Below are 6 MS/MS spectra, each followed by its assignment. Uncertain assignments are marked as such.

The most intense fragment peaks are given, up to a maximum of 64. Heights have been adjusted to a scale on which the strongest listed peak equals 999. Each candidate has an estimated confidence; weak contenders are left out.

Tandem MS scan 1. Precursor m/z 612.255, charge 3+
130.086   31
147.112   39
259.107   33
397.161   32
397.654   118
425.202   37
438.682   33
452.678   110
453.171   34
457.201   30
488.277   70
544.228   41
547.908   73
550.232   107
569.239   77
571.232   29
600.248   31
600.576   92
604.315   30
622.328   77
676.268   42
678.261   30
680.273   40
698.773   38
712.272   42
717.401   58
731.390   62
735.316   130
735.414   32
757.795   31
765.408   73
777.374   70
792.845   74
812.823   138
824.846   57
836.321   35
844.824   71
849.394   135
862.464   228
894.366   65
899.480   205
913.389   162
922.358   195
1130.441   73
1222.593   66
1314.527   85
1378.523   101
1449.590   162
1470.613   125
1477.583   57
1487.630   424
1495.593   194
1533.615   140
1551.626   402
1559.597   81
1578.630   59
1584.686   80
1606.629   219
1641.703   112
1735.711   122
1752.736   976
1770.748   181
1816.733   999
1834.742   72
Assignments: 130.09 (y1-17), 147.11 (y1), 425.20 (y7-64^2), 457.20 (y7^2), 550.23 (y13^3), 569.24 (y14^3), 678.26 (y10^2), 792.85 (y13-64^2), 824.85 (y13^2), 849.39 (y7-64), 894.37 (a8), 913.39 (y7), 922.36 (b8), 1130.44 (b10-18), 1378.52 (b12-18), 1487.63 (y12-64), 1495.59 (b13-64), 1533.62 (y12-18), 1551.63 (y12), 1559.60 (b13), 1584.69 (y13-64), 1641.70 (y14-64), 1834.74 (precursor)
Proposed peptide: EGPPVFEQPEM[Oxidation]TYEK with a calcium ion in place of two protons (+37.947 Da); the site is not settled (low)

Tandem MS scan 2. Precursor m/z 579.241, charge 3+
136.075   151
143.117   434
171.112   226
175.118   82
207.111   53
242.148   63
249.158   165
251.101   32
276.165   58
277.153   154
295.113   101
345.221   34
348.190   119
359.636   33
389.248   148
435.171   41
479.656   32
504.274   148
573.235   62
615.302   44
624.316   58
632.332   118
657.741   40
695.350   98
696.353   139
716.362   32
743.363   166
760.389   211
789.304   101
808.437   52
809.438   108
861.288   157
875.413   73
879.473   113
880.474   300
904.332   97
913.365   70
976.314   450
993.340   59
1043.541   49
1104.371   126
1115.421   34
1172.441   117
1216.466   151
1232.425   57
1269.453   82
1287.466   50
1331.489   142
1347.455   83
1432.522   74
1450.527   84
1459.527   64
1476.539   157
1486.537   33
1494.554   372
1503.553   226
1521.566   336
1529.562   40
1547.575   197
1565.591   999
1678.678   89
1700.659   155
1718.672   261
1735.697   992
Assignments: 136.08 (immonium Y), 143.12 (a2), 171.11 (b2), 175.12 (y1), 242.15 (b3), 276.17 (y2), 348.19 (int. LAY), 389.25 (y3), 504.27 (y4), 573.24 (precursor-18^3), 615.30 (y5-17), 632.33 (y5), 657.74 (y11-17^2), 743.36 (y6-17), 760.39 (y6), 861.29 (b8), 875.41 (y7), 976.31 (b9), 1104.37 (b10), 1115.42 (y9), 1216.47 (y10), 1232.43 (b11), 1331.49 (y11), 1347.46 (b12), 1476.54 (y12-18), 1494.55 (y12), 1547.58 (y13-18), 1565.59 (y13), 1678.68 (y14), 1735.70 (precursor)
Proposed peptide: GLAYDTSDDQQDITR with a calcium ion in place of two protons (+37.947 Da); the site is not settled (high)

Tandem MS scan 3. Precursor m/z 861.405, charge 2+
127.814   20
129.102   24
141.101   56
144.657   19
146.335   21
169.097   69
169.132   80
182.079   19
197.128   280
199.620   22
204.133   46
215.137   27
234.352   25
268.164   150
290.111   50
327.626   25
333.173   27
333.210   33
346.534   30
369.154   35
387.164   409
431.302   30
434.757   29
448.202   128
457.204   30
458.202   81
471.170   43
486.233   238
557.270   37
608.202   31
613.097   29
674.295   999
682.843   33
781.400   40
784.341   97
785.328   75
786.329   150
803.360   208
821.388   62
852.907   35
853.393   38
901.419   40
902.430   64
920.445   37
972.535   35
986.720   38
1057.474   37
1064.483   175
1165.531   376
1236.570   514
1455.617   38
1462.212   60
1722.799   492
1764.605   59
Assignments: 129.10 (y1-18), 141.10 (int. PA-28), 169.10 (int. PA), 169.13 (a2), 197.13 (b2), 204.13 (y2), 268.16 (b3), 290.11 (int. AW[Dioxidation]), 333.17 (y3), 387.16 (int. PAW[Dioxidation]), 448.20 (y4), 458.20 (int. PAW[Dioxidation]A), 471.17 (int. PEDE), 486.23 (b4), 557.27 (b5), 674.30 (y6), 784.34 (y7-18), 785.33 (y7-17), 803.36 (b7-18), 901.42 (y8), 902.43 (b8-18), 920.45 (b8), 1064.48 (y9), 1165.53 (y10), 1236.57 (y11)
Proposed peptide: VPAW[Dioxidation]ATYVQPEDEGK (high)

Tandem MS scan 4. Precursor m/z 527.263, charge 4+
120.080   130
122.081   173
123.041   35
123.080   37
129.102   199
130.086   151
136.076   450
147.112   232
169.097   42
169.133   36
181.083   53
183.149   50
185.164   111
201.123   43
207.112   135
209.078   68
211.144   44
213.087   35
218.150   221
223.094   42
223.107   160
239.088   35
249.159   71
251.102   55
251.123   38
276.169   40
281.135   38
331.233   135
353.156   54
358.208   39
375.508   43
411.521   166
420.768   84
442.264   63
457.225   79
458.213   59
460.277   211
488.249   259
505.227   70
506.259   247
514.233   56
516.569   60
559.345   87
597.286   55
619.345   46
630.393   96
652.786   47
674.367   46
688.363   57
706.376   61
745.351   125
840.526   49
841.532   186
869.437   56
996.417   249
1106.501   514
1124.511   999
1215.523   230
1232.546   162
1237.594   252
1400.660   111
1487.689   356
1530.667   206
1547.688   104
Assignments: 120.08 (immonium F), 129.10 (y1-18), 130.09 (y1-17), 136.08 (immonium Y), 147.11 (y1), 183.15 (int. LP-28), 201.12 (y2-17), 211.14 (int. LP), 218.15 (y2), 223.11 (int. SY-28), 251.10 (int. SY), 276.17 (b2), 331.23 (y3), 442.26 (y4-18), 457.23 (int. DVEL), 460.28 (y4), 488.25 (b4-18), 505.23 (y9-18^2), 506.26 (b4), 514.23 (y9^2), 559.35 (y5), 619.35 (b5), 674.37 (y6), 688.36 (b6-18), 706.38 (b6), 869.44 (b7), 1106.50 (y10-18), 1124.51 (y10), 1215.52 (b10-17), 1232.55 (b10), 1237.59 (y11), 1400.66 (y12), 1487.69 (y13), 1530.67 (b13-17), 1547.69 (b13)
Proposed peptide: KFETLSYLPDLSDVELAK plus a calcium ion in place of two protons (+37.947 Da), site not determined (high)

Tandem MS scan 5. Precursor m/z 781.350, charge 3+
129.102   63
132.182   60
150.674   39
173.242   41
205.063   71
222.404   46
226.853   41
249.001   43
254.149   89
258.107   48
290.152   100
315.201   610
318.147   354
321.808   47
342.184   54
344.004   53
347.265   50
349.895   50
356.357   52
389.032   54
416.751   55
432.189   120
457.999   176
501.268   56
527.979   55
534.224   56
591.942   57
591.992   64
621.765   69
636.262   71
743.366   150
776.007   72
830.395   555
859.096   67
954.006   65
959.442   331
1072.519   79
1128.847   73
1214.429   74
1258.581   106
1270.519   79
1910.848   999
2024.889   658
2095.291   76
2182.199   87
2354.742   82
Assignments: 129.10 (y1-18), 205.06 (b2), 254.15 (b3-64), 258.11 (int. AGE), 290.15 (a3), 315.20 (y3), 318.15 (b3), 342.18 (int. PIM), 432.19 (b4), 501.27 (y5), 743.37 (y8), 830.40 (y9), 959.44 (y10), 1072.52 (y11), 1270.52 (b12), 1910.85 (y19), 2024.89 (y20)
Proposed peptide: M[Oxidation]GINPIMMSAGELESGNAGEPAK with a sodium ion in place of a proton (+21.982 Da); the site is not settled (low)

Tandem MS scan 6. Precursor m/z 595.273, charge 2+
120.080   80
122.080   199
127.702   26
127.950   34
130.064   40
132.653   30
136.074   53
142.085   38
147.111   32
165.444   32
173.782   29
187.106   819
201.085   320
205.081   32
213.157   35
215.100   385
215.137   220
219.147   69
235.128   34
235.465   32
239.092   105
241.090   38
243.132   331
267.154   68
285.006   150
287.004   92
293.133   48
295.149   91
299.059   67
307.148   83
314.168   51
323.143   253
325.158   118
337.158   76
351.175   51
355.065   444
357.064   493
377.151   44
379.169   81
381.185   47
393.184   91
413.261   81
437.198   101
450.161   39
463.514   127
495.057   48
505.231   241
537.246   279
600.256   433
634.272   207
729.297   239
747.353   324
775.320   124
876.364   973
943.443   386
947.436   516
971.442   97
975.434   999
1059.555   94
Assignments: 120.08 (immonium F), 136.07 (immonium Y), 187.11 (a2), 215.10 (b2), 314.17 (b3), 437.20 (y4), 600.26 (y5), 729.30 (y6), 876.36 (y7), 975.43 (y8)
Proposed peptide: DVVFEYPVEA with a sodium ion in place of a proton (+21.982 Da); the site is not settled (high)

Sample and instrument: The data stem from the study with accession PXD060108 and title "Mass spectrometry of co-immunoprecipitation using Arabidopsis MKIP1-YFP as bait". Organism of origin: Arabidopsis thaliana. Protease: trypsin. Acquisition was done on Q Exactive. Processing: isotope clusters collapsed and converted to charge 1; other peaks left as measured.